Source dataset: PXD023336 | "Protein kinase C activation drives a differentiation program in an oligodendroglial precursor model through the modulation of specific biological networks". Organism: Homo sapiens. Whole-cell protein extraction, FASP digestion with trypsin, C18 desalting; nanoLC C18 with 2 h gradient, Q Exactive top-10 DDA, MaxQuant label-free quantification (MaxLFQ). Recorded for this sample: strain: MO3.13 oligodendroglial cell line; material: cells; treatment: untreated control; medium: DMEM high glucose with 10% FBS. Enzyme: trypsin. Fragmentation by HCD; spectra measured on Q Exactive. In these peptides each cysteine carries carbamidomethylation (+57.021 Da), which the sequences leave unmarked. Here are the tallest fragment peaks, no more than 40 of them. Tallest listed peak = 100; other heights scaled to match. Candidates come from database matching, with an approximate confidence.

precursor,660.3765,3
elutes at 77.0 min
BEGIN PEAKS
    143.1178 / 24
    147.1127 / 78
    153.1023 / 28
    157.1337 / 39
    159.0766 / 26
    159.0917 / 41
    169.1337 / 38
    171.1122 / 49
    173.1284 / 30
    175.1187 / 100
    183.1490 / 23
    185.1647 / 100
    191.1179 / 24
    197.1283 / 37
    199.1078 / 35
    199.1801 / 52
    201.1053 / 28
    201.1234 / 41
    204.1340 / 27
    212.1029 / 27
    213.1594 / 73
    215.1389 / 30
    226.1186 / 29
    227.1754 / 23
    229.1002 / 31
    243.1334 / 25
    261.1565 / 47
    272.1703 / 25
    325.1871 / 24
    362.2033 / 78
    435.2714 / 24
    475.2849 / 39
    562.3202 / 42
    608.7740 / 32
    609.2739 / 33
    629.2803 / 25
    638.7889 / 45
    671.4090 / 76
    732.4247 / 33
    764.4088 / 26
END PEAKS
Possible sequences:
1. VLLLKEDHEGLGISITGGK (very likely, 90%)
Precursor mass error: -1.1 ppm
Backbone bonds with an ion: 8 of 18
Protein's organism: Homo sapiens
Precursor neutral mass: 1978.108 Da
Order taken from the database: V1-L2, L3-L11, G12-I13
Peak identities: 185.1647 [a2], 147.1127 [y1], 362.2033 [y4], 213.1594 [b2], 261.1565 [y3], 562.3202 [y6], 475.2849 [y5], 732.4247 [y8], 204.1340 [y2]